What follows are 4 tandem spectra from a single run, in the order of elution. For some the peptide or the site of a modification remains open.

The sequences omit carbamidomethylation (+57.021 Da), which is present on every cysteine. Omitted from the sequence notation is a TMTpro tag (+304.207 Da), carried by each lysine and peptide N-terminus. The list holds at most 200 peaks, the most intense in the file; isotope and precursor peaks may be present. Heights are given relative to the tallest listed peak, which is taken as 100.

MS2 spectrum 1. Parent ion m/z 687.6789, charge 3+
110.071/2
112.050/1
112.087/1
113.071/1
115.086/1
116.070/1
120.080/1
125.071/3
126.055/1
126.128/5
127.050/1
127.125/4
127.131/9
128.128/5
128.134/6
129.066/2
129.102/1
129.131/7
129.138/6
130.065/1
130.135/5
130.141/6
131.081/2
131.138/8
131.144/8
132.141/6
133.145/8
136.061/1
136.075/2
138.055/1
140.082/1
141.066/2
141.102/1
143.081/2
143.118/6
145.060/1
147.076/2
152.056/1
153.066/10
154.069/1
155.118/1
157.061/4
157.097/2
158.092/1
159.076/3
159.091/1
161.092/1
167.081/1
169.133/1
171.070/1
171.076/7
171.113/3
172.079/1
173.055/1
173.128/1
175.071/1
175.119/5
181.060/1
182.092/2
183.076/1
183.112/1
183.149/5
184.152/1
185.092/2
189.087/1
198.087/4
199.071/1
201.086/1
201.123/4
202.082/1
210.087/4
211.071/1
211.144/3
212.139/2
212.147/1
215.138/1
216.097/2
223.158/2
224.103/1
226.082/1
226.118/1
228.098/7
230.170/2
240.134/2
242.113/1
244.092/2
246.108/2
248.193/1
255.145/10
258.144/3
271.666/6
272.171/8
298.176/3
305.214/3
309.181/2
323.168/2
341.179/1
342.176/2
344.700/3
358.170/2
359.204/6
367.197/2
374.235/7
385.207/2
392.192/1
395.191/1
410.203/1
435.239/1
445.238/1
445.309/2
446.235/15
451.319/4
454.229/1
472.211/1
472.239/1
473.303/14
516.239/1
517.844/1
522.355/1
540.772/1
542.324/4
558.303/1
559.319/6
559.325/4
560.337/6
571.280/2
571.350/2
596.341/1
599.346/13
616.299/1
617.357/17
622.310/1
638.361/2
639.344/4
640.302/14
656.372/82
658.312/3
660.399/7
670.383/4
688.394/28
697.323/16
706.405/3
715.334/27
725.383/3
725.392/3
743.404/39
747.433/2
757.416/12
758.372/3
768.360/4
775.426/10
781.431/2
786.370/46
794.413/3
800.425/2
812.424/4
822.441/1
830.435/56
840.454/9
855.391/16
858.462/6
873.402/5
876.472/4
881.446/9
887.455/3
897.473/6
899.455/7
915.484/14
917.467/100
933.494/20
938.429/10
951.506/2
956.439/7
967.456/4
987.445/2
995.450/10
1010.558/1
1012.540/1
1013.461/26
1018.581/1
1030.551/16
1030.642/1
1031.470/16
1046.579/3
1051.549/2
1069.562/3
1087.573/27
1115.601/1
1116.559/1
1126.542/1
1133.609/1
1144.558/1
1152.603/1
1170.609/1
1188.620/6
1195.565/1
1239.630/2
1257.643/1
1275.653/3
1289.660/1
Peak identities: 175.119 -> y1, 272.171 -> y2, 359.204 -> y3, 446.235 -> y4, 559.319 -> y5, 656.372 -> y6, 743.404 -> y7, 830.435 -> y8, 917.467 -> y9, 1030.551 -> y10, 1087.573 -> y11, 1188.620 -> y12, 1275.653 -> y13, 472.211 -> b1, 571.280 -> b2, 658.312 -> b3, 715.334 -> b4, 786.370 -> b5, 873.402 -> b6, 1031.470 -> b8, 1144.558 -> b9, 158.092 -> y1-NH3, 255.145 -> y2-NH3, 342.176 -> y3-NH3, 638.361 -> y6-H2O, 639.344 -> y6-NH3, 725.392 -> y7-H2O, 812.424 -> y8-H2O, 899.455 -> y9-H2O, 1012.540 -> y10-H2O, 1069.562 -> y11-H2O, 1170.609 -> y12-H2O, 1257.643 -> y13-H2O, 473.303 -> b2-H3PO4, 560.337 -> b3-H3PO4, 640.302 -> b3-H2O, 617.357 -> b4-H3PO4, 697.323 -> b4-H2O, 768.360 -> b5-H2O, 775.426 -> b6-H3PO4, 855.391 -> b6-H2O, 876.472 -> b7-H3PO4, 956.439 -> b7-H2O, 933.494 -> b8-H3PO4, 1013.461 -> b8-H2O, 1046.579 -> b9-H3PO4, 1126.542 -> b9-H2O, 1133.609 -> b10-H3PO4, 758.372 -> a5, 1116.559 -> a9, 127.050 -> SG-H2O internal, 129.066 -> GA internal, 131.081 -> AS-CO internal, 141.066 -> AS-H2O internal, 143.118 -> GL-CO internal, 145.060 -> SG internal, 147.076 -> SS-CO internal, 157.061 -> SS-H2O internal, 157.097 -> SP-CO internal, 159.076 -> AS internal, 161.092 -> ST-CO internal, 167.081 -> SP-H2O internal, 171.076 -> ST-H2O internal, 171.113 -> GL internal, 173.128 -> LS-CO internal, 175.071 -> SS internal, 183.112 -> LS-H2O internal, 183.149 -> PL-CO internal, 185.092 -> SP internal, 189.087 -> ST internal, 198.087 -> SGA-H2O internal, 201.123 -> LS internal, 211.144 -> PL internal, 216.097 -> SGA internal, 228.098 -> STG-H2O internal, 240.134 -> GLS-H2O internal, 246.108 -> STG internal, 258.144 -> GLS internal, 298.176 -> SPL internal, 385.207 -> SSPL internal, 112.087 -> R-NH3 immonium, 305.214 -> intact tag, 126.128 -> reporter, 127.125 -> reporter, 127.131 -> reporter, 128.128 -> reporter, 128.134 -> reporter, 129.131 -> reporter, 129.138 -> reporter, 130.135 -> reporter, 130.141 -> reporter, 131.138 -> reporter, 131.144 -> reporter, 132.141 -> reporter, 133.145 -> reporter, 172.079 -> ST-H2O internal 13C, 184.152 -> PL-CO internal 13C, 212.147 -> PL internal 13C
Candidates:
1. S[+79.9663]VSGASTGLSSSPLSSPR (near certain, 99%)

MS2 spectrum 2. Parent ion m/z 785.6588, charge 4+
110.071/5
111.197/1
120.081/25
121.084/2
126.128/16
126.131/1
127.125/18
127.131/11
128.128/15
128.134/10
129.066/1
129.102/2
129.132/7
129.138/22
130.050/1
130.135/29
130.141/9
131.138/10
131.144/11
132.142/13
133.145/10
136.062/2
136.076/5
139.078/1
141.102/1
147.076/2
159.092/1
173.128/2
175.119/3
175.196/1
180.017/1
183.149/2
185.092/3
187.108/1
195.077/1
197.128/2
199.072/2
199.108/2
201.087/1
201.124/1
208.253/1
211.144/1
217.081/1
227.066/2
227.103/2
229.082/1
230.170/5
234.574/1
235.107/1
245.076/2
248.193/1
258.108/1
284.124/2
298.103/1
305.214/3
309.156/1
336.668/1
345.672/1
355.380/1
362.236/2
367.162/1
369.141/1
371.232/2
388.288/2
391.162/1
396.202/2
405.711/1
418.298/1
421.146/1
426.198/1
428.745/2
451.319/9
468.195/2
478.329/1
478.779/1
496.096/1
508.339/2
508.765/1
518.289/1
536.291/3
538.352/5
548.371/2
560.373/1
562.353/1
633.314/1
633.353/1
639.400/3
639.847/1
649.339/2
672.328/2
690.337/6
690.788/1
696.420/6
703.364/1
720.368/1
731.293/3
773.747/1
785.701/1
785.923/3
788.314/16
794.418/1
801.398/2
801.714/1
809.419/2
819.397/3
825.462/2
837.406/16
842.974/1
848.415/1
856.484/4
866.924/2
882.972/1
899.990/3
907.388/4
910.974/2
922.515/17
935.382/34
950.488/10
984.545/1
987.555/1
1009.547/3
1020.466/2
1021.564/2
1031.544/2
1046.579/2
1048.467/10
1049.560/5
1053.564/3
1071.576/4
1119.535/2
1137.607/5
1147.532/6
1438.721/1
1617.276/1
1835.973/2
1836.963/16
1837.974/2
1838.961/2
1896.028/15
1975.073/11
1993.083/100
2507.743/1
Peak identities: 451.319 -> y1, 538.352 -> y2, 639.400 -> y3, 696.420 -> y4, 825.462 -> y5, 922.515 -> y6, 1009.547 -> y7, 1137.607 -> y9, 842.974 -> y11^2+, 899.990 -> y12^2+, 1896.028 -> y13, 1993.083 -> y14, 1046.579 -> y15^2+, 362.236 -> b1, 731.293 -> b4, 788.314 -> b5, 935.382 -> b6, 1048.467 -> b7, 1147.532 -> b8, 1975.073 -> y14-H2O, 518.289 -> b3-H3PO4, 633.314 -> b4-H3PO4, 690.337 -> b5-H3PO4, 837.406 -> b6-H3PO4, 950.488 -> b7-H3PO4, 1049.560 -> b8-H3PO4, 907.388 -> a6, 1020.466 -> a7, 1119.535 -> a8, 129.066 -> GA internal, 185.092 -> SP internal, 197.128 -> VP internal, 199.108 -> PE-CO internal, 227.103 -> PE internal, 284.124 -> PEG internal, 309.156 -> PPN internal, 856.484 -> PPNKD internal, 120.081 -> F immonium, 305.214 -> intact tag, 126.128 -> reporter, 126.131 -> reporter, 127.125 -> reporter, 127.131 -> reporter, 128.128 -> reporter, 128.134 -> reporter, 129.132 -> reporter, 129.138 -> reporter, 130.135 -> reporter, 130.141 -> reporter, 131.138 -> reporter, 131.144 -> reporter, 132.142 -> reporter, 133.145 -> reporter, 121.084 -> F immonium 13C
Candidates:
1. GS[+79.9663]SDGFIVPPNKDGASPEGTSK (toss-up, 50%)
2. GSS[+79.9663]DGFIVPPNKDGASPEGTSK (toss-up, 45%)

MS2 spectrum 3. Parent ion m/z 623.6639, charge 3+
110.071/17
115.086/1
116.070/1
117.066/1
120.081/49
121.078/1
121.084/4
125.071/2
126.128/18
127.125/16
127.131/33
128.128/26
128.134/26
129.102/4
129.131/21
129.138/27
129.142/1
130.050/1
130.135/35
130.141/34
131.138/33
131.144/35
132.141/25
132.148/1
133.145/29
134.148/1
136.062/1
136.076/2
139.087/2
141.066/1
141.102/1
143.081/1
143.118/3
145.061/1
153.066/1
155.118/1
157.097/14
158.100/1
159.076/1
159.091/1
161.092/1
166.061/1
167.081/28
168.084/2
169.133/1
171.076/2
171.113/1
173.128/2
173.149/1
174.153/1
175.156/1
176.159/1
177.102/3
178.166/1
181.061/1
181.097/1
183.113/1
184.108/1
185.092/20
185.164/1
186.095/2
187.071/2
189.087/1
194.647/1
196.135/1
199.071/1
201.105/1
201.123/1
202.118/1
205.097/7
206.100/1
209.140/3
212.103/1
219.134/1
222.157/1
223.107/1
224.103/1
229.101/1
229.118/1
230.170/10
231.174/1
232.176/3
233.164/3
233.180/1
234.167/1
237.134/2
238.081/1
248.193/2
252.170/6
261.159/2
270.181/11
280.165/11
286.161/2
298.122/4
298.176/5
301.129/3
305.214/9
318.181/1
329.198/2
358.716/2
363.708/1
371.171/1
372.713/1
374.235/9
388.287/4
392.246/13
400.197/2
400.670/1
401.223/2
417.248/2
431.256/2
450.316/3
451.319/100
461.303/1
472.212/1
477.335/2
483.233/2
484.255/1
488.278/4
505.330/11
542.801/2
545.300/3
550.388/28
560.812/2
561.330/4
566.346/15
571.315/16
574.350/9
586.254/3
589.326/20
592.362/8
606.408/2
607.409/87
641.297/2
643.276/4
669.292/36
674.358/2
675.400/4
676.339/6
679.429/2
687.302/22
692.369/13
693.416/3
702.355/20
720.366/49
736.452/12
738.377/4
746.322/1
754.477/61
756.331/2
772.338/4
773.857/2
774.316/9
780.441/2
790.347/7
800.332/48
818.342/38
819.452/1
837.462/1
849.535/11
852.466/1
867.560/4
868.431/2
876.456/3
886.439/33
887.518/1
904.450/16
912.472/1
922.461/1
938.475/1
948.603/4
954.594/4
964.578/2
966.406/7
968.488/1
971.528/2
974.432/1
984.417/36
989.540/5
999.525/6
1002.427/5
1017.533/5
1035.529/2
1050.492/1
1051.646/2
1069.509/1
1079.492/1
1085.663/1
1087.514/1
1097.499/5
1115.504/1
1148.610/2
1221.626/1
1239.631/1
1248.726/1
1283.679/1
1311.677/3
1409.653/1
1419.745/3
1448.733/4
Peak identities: 451.319 -> y1, 550.388 -> y2, 607.409 -> y3, 754.477 -> y4, 867.560 -> y5, 954.594 -> y6, 1051.646 -> y7, 472.212 -> b1, 586.254 -> b3, 687.302 -> b4, 818.342 -> b5, 1002.427 -> b7, 1115.504 -> b8, 431.256 -> b2-H3PO4, 488.278 -> b3-H3PO4, 589.326 -> b4-H3PO4, 669.292 -> b4-H2O, 720.366 -> b5-H3PO4, 800.332 -> b5-H2O, 904.450 -> b7-H3PO4, 984.417 -> b7-H2O, 1017.533 -> b8-H3PO4, 1097.499 -> b8-H2O, 1221.626 -> b10-H3PO4, 790.347 -> a5, 974.432 -> a7, 1087.514 -> a8, 129.102 -> GV-CO internal, 141.066 -> GT-H2O internal, 157.097 -> GV internal, 159.076 -> GT internal, 167.081 -> PS-H2O internal, 173.128 -> SI-CO internal, 177.102 -> FG-CO internal, 183.113 -> SI-H2O internal, 185.092 -> PS internal, 201.105 -> MP-CO internal, 201.123 -> SI internal, 205.097 -> FG internal, 229.101 -> MP internal, 233.164 -> IF-CO internal, 261.159 -> IF internal, 280.165 -> PSI-H2O internal, 298.176 -> PSI internal, 318.181 -> IFG internal, 417.248 -> IFGV internal, 120.081 -> F immonium, 305.214 -> intact tag, 126.128 -> reporter, 127.125 -> reporter, 127.131 -> reporter, 128.128 -> reporter, 128.134 -> reporter, 129.131 -> reporter, 129.138 -> reporter, 129.142 -> reporter, 130.135 -> reporter, 130.141 -> reporter, 131.138 -> reporter, 131.144 -> reporter, 132.141 -> reporter, 132.148 -> reporter, 133.145 -> reporter, 134.148 -> reporter, 121.084 -> F immonium 13C, 158.100 -> GV internal 13C, 168.084 -> PS-H2O internal 13C, 186.095 -> PS internal 13C, 206.100 -> FG internal 13C, 234.167 -> IF-CO internal 13C
Candidates:
1. S[+79.9663]GGTMPSIFGVK (near certain, 98%)

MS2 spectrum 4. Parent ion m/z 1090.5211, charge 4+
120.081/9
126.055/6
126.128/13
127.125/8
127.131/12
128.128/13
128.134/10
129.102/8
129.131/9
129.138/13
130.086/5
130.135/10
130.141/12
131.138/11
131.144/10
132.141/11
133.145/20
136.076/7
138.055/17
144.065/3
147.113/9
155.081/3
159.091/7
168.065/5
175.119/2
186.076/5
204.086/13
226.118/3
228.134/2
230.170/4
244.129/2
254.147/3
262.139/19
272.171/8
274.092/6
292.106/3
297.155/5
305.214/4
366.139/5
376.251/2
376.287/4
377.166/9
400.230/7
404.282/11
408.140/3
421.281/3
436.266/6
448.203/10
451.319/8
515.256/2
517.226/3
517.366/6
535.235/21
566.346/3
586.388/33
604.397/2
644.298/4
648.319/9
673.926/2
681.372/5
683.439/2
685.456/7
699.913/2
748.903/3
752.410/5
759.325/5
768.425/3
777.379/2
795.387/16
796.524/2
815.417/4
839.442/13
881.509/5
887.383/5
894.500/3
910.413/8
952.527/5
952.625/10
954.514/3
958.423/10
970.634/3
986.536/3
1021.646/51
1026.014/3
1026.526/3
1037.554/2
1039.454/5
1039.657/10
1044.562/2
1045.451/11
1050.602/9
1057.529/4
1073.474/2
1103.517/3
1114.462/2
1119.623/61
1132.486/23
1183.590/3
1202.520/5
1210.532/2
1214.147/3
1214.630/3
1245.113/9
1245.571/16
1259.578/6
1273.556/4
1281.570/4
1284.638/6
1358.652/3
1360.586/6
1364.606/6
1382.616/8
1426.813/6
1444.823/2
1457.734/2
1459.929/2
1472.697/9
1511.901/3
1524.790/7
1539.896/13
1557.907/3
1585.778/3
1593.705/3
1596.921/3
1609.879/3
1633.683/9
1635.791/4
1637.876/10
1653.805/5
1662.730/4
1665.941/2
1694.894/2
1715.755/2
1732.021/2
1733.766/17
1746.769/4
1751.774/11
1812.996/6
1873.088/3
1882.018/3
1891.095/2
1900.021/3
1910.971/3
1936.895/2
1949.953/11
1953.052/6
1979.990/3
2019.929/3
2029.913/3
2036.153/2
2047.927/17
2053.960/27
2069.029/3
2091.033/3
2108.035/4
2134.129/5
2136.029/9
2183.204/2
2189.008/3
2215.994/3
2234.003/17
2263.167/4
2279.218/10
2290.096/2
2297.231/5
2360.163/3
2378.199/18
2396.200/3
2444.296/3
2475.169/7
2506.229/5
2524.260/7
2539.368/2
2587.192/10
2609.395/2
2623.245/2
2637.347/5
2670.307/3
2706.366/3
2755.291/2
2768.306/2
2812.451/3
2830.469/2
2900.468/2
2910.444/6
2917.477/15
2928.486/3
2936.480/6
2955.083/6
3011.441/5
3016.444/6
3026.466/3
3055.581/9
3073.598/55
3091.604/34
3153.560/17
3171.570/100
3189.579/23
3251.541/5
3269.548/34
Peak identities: 175.119 -> y1, 272.171 -> y2, 400.230 -> y3, 515.256 -> y4, 644.298 -> y5, 759.325 -> y6, 887.383 -> y7, 958.423 -> y8, 1045.451 -> y9, 1132.486 -> y10, 1245.571 -> y11, 1358.652 -> y12, 1472.697 -> y13, 1585.778 -> y14, 1073.474 -> b6, 1210.532 -> b7, 1281.570 -> b8, 1382.616 -> b9, 1593.705 -> b11, 1751.774 -> b13, 2047.927 -> b16, 2234.003 -> b17, 1183.590 -> b8-H3PO4, 1284.638 -> b9-H3PO4, 1364.606 -> b9-H2O, 1662.730 -> b12-H2O, 1653.805 -> b13-H3PO4, 1733.766 -> b13-H2O, 1949.953 -> b16-H3PO4, 2029.913 -> b16-H2O, 2136.029 -> b17-H3PO4, 2215.994 -> b17-H2O, 2290.096 -> b19-H3PO4, 2019.929 -> a16, 226.118 -> GVS-H2O internal, 244.129 -> GVS internal, 297.155 -> PAQ internal, 159.091 -> W immonium, 305.214 -> intact tag, 126.128 -> reporter, 127.125 -> reporter, 127.131 -> reporter, 128.128 -> reporter, 128.134 -> reporter, 129.131 -> reporter, 129.138 -> reporter, 130.135 -> reporter, 130.141 -> reporter, 131.138 -> reporter, 131.144 -> reporter, 132.141 -> reporter, 133.145 -> reporter
Candidates:
1. TES[+79.9663]IEEHATPNSAPAQWPGVSSLINLLSSAQDEDQPR (likely, 70%)
2. T[+79.9663]ESIEEHATPNSAPAQWPGVSSLINLLSSAQDEDQPR (long shot, 15%)
3. other (long shot, 15%)

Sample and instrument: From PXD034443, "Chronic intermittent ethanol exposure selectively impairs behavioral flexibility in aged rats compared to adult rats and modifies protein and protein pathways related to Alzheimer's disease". The material is from Rattus norvegicus. Proteins were subjected to digestion with trypsin. Measurements were performed with Q Exactive HF as the instrument.